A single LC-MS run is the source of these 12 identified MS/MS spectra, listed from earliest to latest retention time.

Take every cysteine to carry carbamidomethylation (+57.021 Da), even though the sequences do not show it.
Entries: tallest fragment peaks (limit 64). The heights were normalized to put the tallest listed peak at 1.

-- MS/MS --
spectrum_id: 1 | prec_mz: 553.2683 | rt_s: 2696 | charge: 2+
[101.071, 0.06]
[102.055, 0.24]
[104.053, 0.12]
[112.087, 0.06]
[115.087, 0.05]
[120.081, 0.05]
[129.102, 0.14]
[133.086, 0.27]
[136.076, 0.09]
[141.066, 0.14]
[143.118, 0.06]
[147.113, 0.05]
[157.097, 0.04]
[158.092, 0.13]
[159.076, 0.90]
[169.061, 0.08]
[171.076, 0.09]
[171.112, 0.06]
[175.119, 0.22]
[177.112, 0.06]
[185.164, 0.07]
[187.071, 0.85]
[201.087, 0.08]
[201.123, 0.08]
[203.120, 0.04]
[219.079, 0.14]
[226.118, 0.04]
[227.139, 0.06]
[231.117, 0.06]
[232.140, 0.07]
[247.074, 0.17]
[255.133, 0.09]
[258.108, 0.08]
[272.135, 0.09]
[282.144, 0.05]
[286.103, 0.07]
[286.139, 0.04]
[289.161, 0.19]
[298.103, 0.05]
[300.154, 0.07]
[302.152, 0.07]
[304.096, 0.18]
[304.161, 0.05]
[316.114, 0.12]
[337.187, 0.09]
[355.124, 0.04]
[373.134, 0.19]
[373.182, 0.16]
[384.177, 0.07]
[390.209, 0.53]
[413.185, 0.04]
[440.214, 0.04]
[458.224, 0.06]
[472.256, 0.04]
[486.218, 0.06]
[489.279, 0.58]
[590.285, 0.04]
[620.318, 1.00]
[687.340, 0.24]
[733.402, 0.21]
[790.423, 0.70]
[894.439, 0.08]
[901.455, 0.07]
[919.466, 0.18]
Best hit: DAEGLMVTGGR
Reliability: almost certain, 99%
Modifications: none
Molecular formula: C44H76N14O17S
What each peak is: imm E 102.055, imm M 104.053, imm R-NH3 112.087, GL-CO internal 143.118, y1-NH3 158.092, a2 159.076, b2-H2O 169.061, GL internal 171.112, y1 175.119, b2 187.071, AE internal 201.087, VT internal 201.123, MV-CO internal 203.120, MV internal 231.117, y2 232.140, AEG internal 258.108, y3-NH3 272.135, EGL-H2O internal 282.144, y3 289.161, b3-H2O 298.103, EGL internal 300.154, y6-NH3^2 302.152, b3 316.114, b4-H2O 355.124, b4 373.134, y4-NH3 373.182, y4 390.209, a5 458.224, b5 486.218, y5 489.279, y6 620.318, y7 733.402, y8 790.423, y9-H2O 901.455, y9 919.466

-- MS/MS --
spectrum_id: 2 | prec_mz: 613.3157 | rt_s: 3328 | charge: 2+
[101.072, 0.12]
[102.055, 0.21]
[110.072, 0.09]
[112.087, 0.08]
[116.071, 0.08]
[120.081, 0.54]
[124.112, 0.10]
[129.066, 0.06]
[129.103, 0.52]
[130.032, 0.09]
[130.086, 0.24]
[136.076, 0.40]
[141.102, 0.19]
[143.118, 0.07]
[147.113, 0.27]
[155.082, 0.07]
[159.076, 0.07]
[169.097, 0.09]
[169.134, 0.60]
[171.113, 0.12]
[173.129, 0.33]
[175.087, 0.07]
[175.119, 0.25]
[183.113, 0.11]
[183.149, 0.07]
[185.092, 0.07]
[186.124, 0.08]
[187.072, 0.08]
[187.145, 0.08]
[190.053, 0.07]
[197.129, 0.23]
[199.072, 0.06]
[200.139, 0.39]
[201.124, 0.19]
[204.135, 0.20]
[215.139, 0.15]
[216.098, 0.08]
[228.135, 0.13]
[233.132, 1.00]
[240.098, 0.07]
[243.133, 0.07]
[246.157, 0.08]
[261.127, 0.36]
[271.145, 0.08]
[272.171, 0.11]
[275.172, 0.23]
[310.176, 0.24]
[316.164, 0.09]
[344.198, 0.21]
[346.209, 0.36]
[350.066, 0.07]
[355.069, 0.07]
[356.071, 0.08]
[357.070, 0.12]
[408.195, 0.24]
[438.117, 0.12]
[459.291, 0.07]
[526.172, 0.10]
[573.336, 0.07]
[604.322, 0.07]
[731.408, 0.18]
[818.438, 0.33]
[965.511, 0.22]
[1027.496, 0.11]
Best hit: M(+15.99)LFSGTNIAAGK
Reliability: almost certain, 99%
Modifications: oxidation on M1
Molecular formula: C53H88N14O17S
What each peak is: imm F 120.081, y1-H2O 129.103, y1-NH3 130.086, y1 147.113, y2-H2O 186.124, b2-CH4SO 197.129, y2 204.135, a2 233.132, b2 261.127, y3 275.172, b3-CH4SO 344.198, y4 346.209, b3 408.195, y5 459.291, y6 573.336, y8 731.408, y9 818.438, y10 965.511

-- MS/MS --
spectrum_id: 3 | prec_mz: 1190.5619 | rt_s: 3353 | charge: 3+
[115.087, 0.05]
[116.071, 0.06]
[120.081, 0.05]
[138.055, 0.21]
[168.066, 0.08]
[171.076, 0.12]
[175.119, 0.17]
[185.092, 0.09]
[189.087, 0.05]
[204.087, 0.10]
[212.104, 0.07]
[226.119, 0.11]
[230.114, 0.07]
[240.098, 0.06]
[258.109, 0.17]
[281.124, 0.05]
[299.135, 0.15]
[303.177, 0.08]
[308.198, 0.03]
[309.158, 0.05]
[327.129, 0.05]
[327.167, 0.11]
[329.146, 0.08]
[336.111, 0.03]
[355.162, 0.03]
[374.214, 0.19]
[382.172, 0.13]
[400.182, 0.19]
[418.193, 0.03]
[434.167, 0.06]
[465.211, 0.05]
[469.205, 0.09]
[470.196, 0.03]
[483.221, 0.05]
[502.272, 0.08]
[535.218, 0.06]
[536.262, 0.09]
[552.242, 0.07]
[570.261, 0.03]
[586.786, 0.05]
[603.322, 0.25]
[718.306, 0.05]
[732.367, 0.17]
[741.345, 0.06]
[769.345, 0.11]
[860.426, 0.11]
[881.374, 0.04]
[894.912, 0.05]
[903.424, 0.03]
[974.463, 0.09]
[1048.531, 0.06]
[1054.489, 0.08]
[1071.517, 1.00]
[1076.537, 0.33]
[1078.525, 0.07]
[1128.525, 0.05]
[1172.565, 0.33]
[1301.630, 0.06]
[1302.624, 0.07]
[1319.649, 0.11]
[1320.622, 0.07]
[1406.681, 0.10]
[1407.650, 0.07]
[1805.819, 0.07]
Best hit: STSAAVDHPPLPQTSSSTPSNTSFTPNQETQAQR
Reliability: almost certain, 99%
Modifications: none
Molecular formula: C148H233N45O58
What each peak is: imm F 120.081, b2-H2O 171.076, y1 175.119, PS internal 185.092, b2 189.087, PN internal 212.104, PQ internal 226.119, QT internal 230.114, b3-H2O 258.109, PSN-H2O internal 281.124, PSN internal 299.135, y2 303.177, PPL internal 308.198, PQT-H2O internal 309.158, PQT internal 327.167, b4-H2O 329.146, y3 374.214, b5-H2O 400.182, b5 418.193, PNQE internal 469.205, y4 502.272, y9^2 536.262, y10^2 586.786, y5 603.322, y6 732.367, b8 769.345, y7 860.426, y16-NH3^2 894.912, y16^2 903.424, y8 974.463, y9-NH3 1054.489, y9 1071.517, b11 1076.537, y10 1172.565, y12 1406.681

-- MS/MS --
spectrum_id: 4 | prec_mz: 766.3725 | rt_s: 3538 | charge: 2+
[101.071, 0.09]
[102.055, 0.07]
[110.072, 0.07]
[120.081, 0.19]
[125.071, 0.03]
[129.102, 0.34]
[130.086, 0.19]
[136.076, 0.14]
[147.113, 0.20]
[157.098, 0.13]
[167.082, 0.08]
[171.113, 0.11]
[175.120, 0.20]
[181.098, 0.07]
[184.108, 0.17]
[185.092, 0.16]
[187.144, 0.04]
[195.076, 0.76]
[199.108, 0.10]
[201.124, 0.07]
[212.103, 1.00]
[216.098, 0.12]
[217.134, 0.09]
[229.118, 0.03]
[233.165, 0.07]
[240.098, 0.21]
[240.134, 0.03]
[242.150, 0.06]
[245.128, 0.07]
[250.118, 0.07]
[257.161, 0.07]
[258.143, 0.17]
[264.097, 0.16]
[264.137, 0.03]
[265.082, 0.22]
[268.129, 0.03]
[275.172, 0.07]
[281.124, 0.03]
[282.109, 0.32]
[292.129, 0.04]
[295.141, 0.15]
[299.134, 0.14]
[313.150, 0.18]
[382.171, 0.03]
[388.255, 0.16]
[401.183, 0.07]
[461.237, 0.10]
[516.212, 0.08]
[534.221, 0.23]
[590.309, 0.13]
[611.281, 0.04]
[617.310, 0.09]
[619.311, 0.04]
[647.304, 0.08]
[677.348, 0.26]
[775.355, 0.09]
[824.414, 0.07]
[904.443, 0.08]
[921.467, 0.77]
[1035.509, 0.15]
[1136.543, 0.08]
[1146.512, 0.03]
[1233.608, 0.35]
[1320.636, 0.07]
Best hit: NPSPTNPFSSDLQK
Reliability: almost certain, 99%
Modifications: none
Molecular formula: C66H102N18O24
What each peak is: imm Q 101.071, imm F 120.081, y1-H2O 129.102, y1-NH3 130.086, y1 147.113, PS-CO internal 157.098, PS-H2O internal 167.082, PT-CO internal 171.113, PT-H2O internal 181.098, a2 184.108, PS internal 185.092, b2-NH3 195.076, PT internal 199.108, DL-CO internal 201.124, b2 212.103, TN internal 216.098, PF-CO internal 217.134, DL internal 229.118, LQ internal 242.150, PF internal 245.128, y2-H2O 257.161, y2-NH3 258.143, y2 275.172, b3-H2O 281.124, b3-NH3 282.109, PTN-H2O internal 295.141, b3 299.134, PTN internal 313.150, y3 388.255, y8^2 461.237, PFSSD internal 534.221, y5 590.309, b6 611.281, y11^2 617.310, PFSSDL internal 647.304, y6 677.348, y7 824.414, y8-NH3 904.443, y8 921.467, y9 1035.509, y10 1136.543, y11 1233.608, y12 1320.636

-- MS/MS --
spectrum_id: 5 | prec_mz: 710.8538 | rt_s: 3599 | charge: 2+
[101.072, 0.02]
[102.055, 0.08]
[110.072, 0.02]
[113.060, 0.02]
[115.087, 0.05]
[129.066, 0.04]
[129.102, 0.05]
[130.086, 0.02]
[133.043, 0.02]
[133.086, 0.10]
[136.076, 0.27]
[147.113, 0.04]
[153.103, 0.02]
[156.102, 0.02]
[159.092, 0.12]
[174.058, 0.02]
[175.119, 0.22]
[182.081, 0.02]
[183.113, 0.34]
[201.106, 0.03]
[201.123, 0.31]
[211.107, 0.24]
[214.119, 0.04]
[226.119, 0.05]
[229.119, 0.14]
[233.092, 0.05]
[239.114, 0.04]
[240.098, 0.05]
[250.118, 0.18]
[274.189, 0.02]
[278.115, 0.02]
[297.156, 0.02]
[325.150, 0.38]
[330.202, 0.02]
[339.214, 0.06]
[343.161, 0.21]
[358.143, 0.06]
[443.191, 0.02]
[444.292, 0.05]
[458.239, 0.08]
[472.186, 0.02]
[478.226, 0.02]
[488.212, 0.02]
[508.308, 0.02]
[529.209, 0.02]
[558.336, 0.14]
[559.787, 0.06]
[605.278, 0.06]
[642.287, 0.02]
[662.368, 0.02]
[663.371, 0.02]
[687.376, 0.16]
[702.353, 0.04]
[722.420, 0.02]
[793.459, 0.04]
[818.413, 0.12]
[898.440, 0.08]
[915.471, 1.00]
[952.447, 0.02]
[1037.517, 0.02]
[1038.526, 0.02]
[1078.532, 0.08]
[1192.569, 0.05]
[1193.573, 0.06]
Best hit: EVNYPMENGIVR
Reliability: highly likely, 90%
Modifications: none
Molecular formula: C61H97N17O20S
What each peak is: a1 102.055, imm Y 136.076, y1 175.119, a2 201.123, b2-H2O 211.107, VN internal 214.119, b2 229.119, NY-CO internal 250.118, y2 274.189, NY internal 278.115, b3-H2O 325.150, b3 343.161, PME internal 358.143, y4 444.292, y8^2 458.239, PMEN internal 472.186, b4-H2O 488.212, PMENG internal 529.209, y5 558.336, PMENGI internal 642.287, y6 687.376, y7 818.413, y8-NH3 898.440, y8 915.471, y9 1078.532, y10 1192.569, y10 M+1 1193.573

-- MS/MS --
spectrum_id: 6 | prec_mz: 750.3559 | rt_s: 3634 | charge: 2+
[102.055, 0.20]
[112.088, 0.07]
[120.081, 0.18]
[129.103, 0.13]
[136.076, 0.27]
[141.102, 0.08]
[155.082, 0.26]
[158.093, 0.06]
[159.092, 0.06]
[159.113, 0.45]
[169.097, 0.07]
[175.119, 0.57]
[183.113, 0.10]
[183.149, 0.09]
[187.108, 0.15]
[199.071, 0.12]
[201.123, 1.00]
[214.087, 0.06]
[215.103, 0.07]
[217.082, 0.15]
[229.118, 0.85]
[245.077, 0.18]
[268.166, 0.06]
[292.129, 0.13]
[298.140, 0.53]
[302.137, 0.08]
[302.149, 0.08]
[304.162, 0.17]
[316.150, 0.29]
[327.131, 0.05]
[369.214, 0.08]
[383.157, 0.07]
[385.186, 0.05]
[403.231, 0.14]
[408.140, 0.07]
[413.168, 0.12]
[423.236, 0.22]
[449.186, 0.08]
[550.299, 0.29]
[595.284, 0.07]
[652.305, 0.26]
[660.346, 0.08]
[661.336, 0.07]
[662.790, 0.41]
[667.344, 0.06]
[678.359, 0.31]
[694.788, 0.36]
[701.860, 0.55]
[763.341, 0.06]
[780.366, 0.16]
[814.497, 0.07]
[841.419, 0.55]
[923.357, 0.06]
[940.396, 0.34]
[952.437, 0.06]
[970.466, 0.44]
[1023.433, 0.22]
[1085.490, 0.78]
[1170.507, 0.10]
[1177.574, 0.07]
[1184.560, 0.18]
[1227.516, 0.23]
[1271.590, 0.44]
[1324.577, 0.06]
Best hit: VESVDEYQFVER
Reliability: almost certain, 99%
Modifications: none
Molecular formula: C66H98N16O24
What each peak is: imm E 102.055, imm R-NH3 112.088, imm F 120.081, imm Y 136.076, y1-NH3 158.093, SV-CO internal 159.113, SV-H2O internal 169.097, y1 175.119, SV internal 187.108, ES-H2O internal 199.071, a2 201.123, VD internal 215.103, ES internal 217.082, b2 229.118, DE internal 245.077, YQ internal 292.129, b3-H2O 298.140, SVD internal 302.137, y2 304.162, b3 316.150, y3 403.231, DEY internal 408.140, y4 550.299, y5-H2O 660.346, y5-NH3 661.336, y5 678.359, y6 841.419, y7 970.466, y8 1085.490, y9 1184.560, y10 1271.590

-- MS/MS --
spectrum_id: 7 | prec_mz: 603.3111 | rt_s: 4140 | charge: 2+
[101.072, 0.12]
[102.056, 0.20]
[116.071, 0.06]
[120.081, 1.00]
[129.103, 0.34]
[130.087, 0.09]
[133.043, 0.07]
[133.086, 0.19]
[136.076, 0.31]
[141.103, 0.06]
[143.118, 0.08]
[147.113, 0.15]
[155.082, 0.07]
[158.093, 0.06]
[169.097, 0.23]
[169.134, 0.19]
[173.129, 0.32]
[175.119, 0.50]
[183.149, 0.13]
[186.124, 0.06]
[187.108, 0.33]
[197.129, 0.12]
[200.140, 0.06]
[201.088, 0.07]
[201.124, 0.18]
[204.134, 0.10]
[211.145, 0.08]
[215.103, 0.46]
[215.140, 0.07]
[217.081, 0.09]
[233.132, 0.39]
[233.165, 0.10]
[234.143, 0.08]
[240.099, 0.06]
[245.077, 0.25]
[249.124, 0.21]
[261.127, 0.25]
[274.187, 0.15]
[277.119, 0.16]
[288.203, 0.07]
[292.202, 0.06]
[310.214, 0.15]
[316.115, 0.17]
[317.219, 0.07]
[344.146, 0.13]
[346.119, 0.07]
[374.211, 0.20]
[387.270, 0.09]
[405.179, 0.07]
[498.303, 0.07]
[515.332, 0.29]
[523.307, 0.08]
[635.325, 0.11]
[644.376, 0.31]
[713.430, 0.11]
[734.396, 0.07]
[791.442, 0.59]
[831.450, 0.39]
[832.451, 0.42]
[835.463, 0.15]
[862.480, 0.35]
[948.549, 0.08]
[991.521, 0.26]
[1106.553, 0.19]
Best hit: VDEAFEQLVR
Reliability: almost certain, 99%
Modifications: none
Molecular formula: C53H84N14O18
What each peak is: imm Q 101.072, imm E 102.056, imm F 120.081, y1-NH3 158.093, y1 175.119, a2 187.108, b2 215.103, y2 274.187, DEA internal 316.115, b3 344.146, y3 387.270, FEQ internal 405.179, y4-NH3 498.303, y4 515.332, y5 644.376, y6 791.442, y7 862.480, y8 991.521, y9 1106.553

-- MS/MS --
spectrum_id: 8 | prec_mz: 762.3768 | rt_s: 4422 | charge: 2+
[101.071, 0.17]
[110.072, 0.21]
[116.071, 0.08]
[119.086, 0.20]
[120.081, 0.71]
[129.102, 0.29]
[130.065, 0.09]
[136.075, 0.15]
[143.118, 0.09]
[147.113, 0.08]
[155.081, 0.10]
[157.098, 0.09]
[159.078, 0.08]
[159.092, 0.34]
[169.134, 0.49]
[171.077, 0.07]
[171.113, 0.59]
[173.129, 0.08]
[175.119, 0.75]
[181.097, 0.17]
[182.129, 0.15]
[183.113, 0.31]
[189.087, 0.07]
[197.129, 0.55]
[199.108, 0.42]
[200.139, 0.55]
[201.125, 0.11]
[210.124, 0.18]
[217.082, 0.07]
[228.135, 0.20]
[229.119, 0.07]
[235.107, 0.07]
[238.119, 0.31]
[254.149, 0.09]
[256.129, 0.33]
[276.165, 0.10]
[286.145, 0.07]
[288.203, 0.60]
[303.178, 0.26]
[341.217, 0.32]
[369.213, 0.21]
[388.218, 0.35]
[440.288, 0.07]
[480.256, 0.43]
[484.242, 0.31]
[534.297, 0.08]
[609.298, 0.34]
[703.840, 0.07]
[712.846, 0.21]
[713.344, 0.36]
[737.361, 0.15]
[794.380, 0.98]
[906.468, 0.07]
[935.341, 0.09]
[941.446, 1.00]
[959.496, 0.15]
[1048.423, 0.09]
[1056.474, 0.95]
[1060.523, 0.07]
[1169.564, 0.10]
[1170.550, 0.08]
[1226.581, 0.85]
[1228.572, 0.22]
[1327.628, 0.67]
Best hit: VPTGLDFGQEGFTR
Reliability: almost certain, 99%
Modifications: none
Molecular formula: C68H102N18O22
What each peak is: imm Q 101.071, imm F 120.081, GL-CO internal 143.118, TG internal 159.078, a2 169.134, GL internal 171.113, y1 175.119, PT-H2O internal 181.097, b2 197.129, PT internal 199.108, LD-CO internal 201.125, LD internal 229.119, PTG-H2O internal 238.119, PTG internal 256.129, y2 276.165, PTGL internal 369.213, y4 480.256, PTGLD internal 484.242, y5 609.298, y13-H2O^2 703.840, y13^2 712.846, y6 737.361, y7 794.380, y8 941.446, y9 1056.474, y10 1169.564, y11 1226.581, y12 1327.628

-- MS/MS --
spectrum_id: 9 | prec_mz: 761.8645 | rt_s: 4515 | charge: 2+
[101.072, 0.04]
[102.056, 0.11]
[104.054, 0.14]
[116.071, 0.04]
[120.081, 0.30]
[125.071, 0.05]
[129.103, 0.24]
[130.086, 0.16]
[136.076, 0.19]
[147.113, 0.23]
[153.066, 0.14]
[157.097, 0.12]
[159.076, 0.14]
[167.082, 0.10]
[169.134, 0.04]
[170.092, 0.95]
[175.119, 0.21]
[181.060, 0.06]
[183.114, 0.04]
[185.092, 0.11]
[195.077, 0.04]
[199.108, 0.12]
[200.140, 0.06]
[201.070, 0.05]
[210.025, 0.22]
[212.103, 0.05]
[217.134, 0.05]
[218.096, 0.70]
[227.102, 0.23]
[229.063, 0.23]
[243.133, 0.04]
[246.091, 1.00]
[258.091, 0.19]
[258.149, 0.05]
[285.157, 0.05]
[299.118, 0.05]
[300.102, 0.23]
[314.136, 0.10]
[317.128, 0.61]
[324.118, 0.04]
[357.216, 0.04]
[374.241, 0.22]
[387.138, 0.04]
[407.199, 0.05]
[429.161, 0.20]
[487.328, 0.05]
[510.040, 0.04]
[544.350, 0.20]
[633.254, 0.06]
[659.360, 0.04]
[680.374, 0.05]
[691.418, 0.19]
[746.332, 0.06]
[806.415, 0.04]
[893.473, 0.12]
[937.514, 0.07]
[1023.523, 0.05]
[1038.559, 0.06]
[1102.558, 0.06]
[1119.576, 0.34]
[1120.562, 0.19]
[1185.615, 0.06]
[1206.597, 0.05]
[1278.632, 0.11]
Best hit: NMASPESDFGINLK
Reliability: almost certain, 99%
Modifications: none
Molecular formula: C65H103N17O23S
What each peak is: imm E 102.056, imm M 104.054, imm F 120.081, y1-H2O 129.103, y1-NH3 130.086, y1 147.113, SP-CO internal 157.097, AS internal 159.076, SP-H2O internal 167.082, SP internal 185.092, PE-CO internal 199.108, a2 218.096, PE internal 227.102, b2-NH3 229.063, b2 246.091, GIN internal 285.157, b3-H2O 299.118, b3-NH3 300.102, SPE internal 314.136, b3 317.128, y3-NH3 357.216, y3 374.241, b4-NH3 387.138, PESD internal 429.161, y4 487.328, y5 544.350, PESDFG internal 633.254, y6 691.418, y8 893.473, y10-NH3 1102.558, y10 1119.576, y11 1206.597

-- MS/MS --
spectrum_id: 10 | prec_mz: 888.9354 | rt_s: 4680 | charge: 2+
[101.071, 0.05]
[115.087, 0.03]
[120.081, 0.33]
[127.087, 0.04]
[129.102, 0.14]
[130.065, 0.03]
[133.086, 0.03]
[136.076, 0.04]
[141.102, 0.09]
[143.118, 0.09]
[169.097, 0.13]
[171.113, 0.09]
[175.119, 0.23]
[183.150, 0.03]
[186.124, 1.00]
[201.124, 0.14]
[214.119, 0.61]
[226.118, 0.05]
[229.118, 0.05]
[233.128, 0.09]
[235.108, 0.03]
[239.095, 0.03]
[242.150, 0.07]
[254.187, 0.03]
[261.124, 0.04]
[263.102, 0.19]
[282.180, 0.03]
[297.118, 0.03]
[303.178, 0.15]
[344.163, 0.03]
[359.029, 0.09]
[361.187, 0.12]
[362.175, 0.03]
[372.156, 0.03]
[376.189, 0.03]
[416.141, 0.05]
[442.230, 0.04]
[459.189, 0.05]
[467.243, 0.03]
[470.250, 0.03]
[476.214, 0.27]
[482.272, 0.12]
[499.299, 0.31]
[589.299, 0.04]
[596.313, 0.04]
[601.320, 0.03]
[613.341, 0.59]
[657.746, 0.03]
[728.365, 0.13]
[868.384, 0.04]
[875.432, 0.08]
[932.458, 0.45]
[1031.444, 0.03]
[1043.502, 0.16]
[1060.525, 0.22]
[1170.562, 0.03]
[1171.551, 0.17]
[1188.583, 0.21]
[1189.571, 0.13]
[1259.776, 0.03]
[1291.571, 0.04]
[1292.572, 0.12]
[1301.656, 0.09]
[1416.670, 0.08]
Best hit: NVFDIQQGFDNPQVR
Reliability: almost certain, 99%
Modifications: none
Molecular formula: C78H117N23O25
What each peak is: imm Q 101.071, imm F 120.081, y1 175.119, a2 186.124, DI-CO internal 201.124, b2 214.119, PQ internal 226.118, DI internal 229.118, FD-CO internal 235.108, IQ internal 242.150, FD internal 263.102, b3-NH3 344.163, b3 361.187, FDI internal 376.189, b4-NH3 459.189, b4 476.214, y4-NH3 482.272, y4 499.299, b5 589.299, y5-NH3 596.313, y5 613.341, y6 728.365, y7 875.432, y8 932.458, y9 1060.525, y10-H2O 1170.562, y10-NH3 1171.551, y10 1188.583, y11 1301.656

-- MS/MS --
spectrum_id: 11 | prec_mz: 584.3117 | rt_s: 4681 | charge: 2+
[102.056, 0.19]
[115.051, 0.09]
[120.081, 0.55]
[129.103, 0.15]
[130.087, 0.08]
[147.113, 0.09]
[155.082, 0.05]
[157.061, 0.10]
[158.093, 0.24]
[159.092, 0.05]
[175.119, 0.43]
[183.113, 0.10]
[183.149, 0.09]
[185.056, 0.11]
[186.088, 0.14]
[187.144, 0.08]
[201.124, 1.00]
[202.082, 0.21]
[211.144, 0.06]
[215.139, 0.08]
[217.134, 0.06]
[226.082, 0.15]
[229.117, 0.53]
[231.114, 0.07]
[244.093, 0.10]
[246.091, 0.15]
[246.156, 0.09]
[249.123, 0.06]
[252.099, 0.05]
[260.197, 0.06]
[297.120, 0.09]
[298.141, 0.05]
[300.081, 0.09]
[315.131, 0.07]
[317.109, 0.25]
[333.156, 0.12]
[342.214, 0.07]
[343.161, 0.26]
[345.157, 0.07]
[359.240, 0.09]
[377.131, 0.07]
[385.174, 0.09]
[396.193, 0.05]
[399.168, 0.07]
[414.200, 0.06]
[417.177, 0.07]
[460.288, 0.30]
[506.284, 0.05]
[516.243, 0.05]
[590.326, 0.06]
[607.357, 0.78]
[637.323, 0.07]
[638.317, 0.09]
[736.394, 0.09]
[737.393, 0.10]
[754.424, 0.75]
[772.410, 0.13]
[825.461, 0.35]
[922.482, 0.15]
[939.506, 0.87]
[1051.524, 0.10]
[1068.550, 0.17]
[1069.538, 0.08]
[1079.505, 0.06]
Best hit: VENAFFTLAR
Reliability: almost certain, 99%
Modifications: none
Molecular formula: C54H82N14O15
What each peak is: imm E 102.056, imm F 120.081, y1-NH3 158.093, y1 175.119, NA internal 186.088, TL-CO internal 187.144, a2 201.124, TL internal 215.139, EN-H2O internal 226.082, b2 229.117, FT-H2O internal 231.114, EN internal 244.093, y2 246.156, FT internal 249.123, ENA-H2O internal 297.120, ENA internal 315.131, NAF internal 333.156, y3-NH3 342.214, b3 343.161, y3 359.240, b4-H2O 396.193, b4 414.200, y4 460.288, y5-NH3 590.326, y5 607.357, y6-NH3 737.393, y6 754.424, y7 825.461, y8 939.506, y9-NH3 1051.524, y9 1068.550

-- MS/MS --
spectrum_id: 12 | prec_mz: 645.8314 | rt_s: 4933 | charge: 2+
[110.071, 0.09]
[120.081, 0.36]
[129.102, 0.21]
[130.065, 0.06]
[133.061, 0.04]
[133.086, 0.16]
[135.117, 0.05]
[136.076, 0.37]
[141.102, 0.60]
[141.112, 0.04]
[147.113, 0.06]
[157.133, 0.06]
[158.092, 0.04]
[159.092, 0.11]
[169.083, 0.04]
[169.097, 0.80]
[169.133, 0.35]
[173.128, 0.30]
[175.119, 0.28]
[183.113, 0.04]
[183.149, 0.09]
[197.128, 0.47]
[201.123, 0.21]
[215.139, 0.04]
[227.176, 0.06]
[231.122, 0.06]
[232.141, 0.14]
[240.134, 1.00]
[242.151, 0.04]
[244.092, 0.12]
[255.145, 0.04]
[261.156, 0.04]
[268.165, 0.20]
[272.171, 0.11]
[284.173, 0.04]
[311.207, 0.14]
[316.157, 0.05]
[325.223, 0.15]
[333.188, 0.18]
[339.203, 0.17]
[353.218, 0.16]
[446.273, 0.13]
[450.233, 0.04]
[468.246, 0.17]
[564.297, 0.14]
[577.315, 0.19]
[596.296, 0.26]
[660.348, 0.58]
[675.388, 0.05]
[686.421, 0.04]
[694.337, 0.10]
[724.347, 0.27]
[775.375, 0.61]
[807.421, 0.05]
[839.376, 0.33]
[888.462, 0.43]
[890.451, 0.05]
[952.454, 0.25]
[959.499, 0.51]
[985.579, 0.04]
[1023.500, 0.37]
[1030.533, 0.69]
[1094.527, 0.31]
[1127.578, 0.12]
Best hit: VPAALDM(+15.99)MLTGR
Reliability: almost certain, 98%
Modifications: oxidation on M7
Molecular formula: C54H95N15O17S2
What each peak is: y1-NH3 158.092, a2 169.133, y1 175.119, b2 197.128, y2 232.141, PAA internal 240.134, b3 268.165, a4 311.207, y3-NH3 316.157, y3 333.188, b4 339.203, PAAL internal 353.218, y4 446.273, PAALD internal 468.246, y11-CH4SO^2 564.297, y5 577.315, y11^2 596.296, y6-CH4SO 660.348, y6 724.347, y7-CH4SO 775.375, y7 839.376, y8-CH4SO 888.462, y8 952.454, y9-CH4SO 959.499, y9 1023.500, y10-CH4SO 1030.533, y10 1094.527

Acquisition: The sample comes from Homo sapiens. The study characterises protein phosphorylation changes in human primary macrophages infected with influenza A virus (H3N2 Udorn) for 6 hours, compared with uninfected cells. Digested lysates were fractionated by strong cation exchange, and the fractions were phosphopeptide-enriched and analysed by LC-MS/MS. HEPES/NP-40 lysis, reduction, alkylation, in-solution trypsin digestion, C18 desalting, SCX fractionation, Fe-IMAC phosphopeptide enrichment; EASY-nLC C18 nano-LC on a Q Exactive, positive-mode DDA top-10 HCD, 110 min gradient. Conditions of this sample: material: primary macrophages; treatment: influenza A virus infection (H3N2 Udorn); time: 6 h; extract: phosphopeptide enrichment (iron affinity); method: Q Exactive positive DDA top10 HCD, 110 min gradient. Fragmentation used: HCD.